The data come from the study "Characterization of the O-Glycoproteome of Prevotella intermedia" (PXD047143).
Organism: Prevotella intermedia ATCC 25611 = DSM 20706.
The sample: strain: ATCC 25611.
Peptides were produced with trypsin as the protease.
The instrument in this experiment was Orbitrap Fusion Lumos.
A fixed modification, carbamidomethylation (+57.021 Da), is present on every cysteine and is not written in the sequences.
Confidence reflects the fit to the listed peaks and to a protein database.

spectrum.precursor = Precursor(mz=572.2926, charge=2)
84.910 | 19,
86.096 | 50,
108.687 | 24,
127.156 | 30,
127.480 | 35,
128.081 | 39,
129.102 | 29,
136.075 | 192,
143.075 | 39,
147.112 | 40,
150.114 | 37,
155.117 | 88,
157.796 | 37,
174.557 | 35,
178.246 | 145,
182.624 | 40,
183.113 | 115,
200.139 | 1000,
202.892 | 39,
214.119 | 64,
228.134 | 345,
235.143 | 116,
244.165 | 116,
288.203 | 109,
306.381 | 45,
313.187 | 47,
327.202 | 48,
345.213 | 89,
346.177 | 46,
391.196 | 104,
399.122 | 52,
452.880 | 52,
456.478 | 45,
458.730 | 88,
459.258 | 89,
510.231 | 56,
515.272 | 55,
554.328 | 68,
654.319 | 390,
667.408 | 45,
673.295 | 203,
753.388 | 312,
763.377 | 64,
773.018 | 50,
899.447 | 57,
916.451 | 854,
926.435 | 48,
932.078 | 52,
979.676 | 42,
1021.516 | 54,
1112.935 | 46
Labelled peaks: 147.112 = y1, 244.165 = y2, 345.213 = y3, 654.319 = y6, 753.388 = y7, 916.451 = y8, 458.730 = y8++, 515.272 = y9++, 228.134 = b2, 391.196 = b3, 129.102 = y1-H2O, 327.202 = y3-H2O, 200.139 = a2, 86.096 = immonium L/I, 136.075 = immonium Y
Peptide call: NIYVGHDTPK - 0.99
Molecular formula: C51H78N14O16 | Mass error: -1.2 ppm | Explained intensity: 63% | Bond coverage: 7 of 9 | Measured neutral mass: 1142.571 Da